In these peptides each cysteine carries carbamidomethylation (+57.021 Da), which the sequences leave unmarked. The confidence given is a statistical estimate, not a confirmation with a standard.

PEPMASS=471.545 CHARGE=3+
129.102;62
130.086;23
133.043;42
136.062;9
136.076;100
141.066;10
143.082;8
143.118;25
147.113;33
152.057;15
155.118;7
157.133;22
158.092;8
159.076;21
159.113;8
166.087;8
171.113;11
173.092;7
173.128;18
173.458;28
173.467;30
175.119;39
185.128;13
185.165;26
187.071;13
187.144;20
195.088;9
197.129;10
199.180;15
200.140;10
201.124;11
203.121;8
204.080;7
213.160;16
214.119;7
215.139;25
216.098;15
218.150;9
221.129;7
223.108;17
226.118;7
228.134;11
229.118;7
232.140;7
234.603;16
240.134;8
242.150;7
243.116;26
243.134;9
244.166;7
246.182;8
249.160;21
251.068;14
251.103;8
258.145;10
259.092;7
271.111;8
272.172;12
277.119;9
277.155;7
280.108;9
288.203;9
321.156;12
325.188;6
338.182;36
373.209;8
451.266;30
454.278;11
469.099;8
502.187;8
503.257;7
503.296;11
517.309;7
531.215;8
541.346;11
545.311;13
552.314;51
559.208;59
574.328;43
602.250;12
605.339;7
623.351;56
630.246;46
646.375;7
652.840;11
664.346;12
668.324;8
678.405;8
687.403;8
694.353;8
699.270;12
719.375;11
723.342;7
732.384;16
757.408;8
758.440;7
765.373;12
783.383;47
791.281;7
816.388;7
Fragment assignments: {"175.12": "y1 +R", "338.18": "y2 +Y", "451.27": "y3 +I", "552.31": "y4 +T", "623.35": "y5 +A", "783.38": "y6 +C", "195.09": "b2 +HG", "502.19": "b4 +FC", "559.21": "b5 +G", "280.11": "b5++", "630.25": "b6 +A", "158.09": "y1-NH3", "321.16": "y2-NH3", "605.34": "y5-H2O", "765.37": "y6-H2O", "531.22": "a5", "602.25": "a6", "133.04": "imm. C(cam)", "136.08": "imm. Y"}
Peptide call: HGFCGACATIYR
Confidence in the match: 99%
Mods: only the fixed ones
Bond coverage: 9 of 11
Measured neutral mass: 1411.613 Da
Stretches of unproven order: H1-G2, F3-C4

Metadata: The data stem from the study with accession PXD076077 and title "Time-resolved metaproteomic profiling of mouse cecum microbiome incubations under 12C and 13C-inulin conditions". Cecal microbial cells incubated anaerobically at 37 °C in 10-fold diluted Gifu medium with 4 g/l inulin or U-13C-inulin; proteins trypsin-digested; label-free DDA LC-MS/MS on Orbitrap Fusion. Cleaved with trypsin. MS/MS on Orbitrap Fusion, fragmentation by HCD.